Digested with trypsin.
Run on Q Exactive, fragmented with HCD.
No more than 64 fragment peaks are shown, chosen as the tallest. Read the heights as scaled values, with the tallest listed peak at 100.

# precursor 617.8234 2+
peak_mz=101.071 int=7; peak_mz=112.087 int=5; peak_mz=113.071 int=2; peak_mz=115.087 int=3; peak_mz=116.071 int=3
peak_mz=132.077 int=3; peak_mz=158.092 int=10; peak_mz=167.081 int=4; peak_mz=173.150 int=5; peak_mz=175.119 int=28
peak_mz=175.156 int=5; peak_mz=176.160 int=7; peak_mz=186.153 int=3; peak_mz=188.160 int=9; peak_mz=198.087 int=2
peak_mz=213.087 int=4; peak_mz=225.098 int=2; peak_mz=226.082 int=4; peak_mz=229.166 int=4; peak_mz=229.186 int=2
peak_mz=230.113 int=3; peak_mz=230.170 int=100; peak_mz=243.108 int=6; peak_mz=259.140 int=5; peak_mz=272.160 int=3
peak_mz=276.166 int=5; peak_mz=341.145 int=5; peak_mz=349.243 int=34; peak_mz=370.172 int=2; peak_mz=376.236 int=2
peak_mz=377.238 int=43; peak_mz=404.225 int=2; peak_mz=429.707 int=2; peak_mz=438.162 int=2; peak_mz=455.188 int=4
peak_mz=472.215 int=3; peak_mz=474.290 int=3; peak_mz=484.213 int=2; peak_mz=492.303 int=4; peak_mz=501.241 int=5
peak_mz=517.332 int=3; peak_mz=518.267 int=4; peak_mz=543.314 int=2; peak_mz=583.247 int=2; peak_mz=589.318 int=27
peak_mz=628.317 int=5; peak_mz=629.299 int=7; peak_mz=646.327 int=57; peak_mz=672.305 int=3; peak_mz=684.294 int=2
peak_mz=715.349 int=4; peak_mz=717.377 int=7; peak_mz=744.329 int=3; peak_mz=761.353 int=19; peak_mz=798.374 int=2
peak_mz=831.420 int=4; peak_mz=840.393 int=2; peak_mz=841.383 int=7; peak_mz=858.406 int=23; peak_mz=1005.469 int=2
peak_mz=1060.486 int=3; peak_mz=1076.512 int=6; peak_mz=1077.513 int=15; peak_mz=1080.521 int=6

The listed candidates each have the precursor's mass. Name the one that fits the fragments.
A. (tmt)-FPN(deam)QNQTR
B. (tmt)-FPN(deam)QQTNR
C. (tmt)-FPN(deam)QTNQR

A
Matched b and y ions by option: 13 for A, 10 for B and 10 for C.

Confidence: 0.99
Ion assignments:
ion	m/z
cleaved tag	230.170
y5	646.327
b1	377.238
a1	349.243
y1	175.119
b3	589.318
y7	858.406
y6	761.353
y1-NH3	158.092
b4	717.377
immonium Q	101.071
y7-NH3	841.383
y5-NH3	629.299
QN internal	243.108
y5-H2O	628.317
y2-NH3	259.140
y2	276.166
y4-NH3	501.241
PN(deam)Q internal	341.145
immonium R-NH3	112.087
PN(deam)QN internal	455.188
b5	831.420
PN(deam) internal	213.087
y4	518.267
b2	474.290
QNQT internal	472.215
y6-NH3	744.329
QT internal	230.113
y7^2	429.707
y3	404.225
PN(deam)QNQT internal	684.294
PN(deam)QNQ internal	583.247
y7-H2O	840.393